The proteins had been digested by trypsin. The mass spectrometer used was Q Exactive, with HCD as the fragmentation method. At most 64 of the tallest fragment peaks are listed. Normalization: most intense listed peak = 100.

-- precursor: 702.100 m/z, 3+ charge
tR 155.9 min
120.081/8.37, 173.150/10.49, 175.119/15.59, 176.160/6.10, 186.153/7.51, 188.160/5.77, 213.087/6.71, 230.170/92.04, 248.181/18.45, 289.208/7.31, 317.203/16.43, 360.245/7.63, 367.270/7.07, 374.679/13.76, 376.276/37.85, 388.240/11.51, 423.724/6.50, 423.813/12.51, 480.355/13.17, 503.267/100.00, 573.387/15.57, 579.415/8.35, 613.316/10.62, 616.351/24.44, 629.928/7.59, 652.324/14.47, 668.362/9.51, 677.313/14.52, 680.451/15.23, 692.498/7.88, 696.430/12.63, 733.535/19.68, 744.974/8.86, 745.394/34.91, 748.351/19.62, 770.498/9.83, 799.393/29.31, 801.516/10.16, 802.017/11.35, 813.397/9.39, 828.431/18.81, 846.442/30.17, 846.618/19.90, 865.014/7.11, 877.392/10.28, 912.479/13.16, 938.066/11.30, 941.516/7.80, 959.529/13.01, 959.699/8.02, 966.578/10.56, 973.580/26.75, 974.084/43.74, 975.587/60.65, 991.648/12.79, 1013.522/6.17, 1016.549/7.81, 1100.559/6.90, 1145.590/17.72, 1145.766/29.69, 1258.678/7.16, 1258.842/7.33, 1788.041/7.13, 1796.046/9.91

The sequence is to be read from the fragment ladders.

Neutral mass 2103.278 Da (precursor m/z 702.100, 3+).

y ions read from the C-terminal end; the starting point is water plus a proton (19.018):
y1 376.276: +357.258 = K(+229.16)
y2 733.535: +357.259 = K(+229.16)
y3 846.618: +113.083 = L/I
y4 959.699: +113.081 = L/I
y 1145.766: +186.067 = perhaps W, or A + D, or E + G (order unknown)
y 1258.842: +113.076 = L/I
From the final y ion to the whole peptide (MH+): 845.44 = an unread stretch

Starting from a proton (1.007), the b series reads from the N-terminus:
b1 317.203: +316.196 = S with the terminal +229.16
b2 388.240: +71.037 = A
b3 503.267: +115.027 = D
b4 616.351: +113.084 = L/I
b5 745.394: +129.043 = E
b6 846.442: +101.048 = T
b7 959.529: +113.087 = L/I
b8 1016.549: +57.020 = G
b9 1145.590: +129.041 = E
b10 1258.678: +113.088 = L/I
(MH+ - H2O) less the final b ion: 827.60 = an unread stretch

Peptide: (tmt)-SADIETIGEILK(tmt)K(tmt) | calculated mass: 2103.276 Da. The mass differences alone cannot distinguish L from I.

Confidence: 99%
Labelled peaks: 376.28: y1, 733.54: y2, 367.27: y2^2, 846.62: y3, 423.81: y3^2, 959.70: y4, 480.36: y4^2, 1145.77: y6, 573.39: y6^2, 1258.84: y7, 629.93: y7^2, 680.45: y8^2, 744.97: y9^2, 801.52: y10^2, 317.20: b1, 388.24: b2, 503.27: b3, 616.35: b4, 745.39: b5, 846.44: b6, 959.53: b7, 1016.55: b8, 1145.59: b9, 1258.68: b10, 865.01: b12^2, 828.43: b6-H2O, 941.52: b7-H2O, 289.21: a1, 360.25: a2, 696.43: p-NH3^3, 230.17: intact tag, 802.02: y10^2 iso1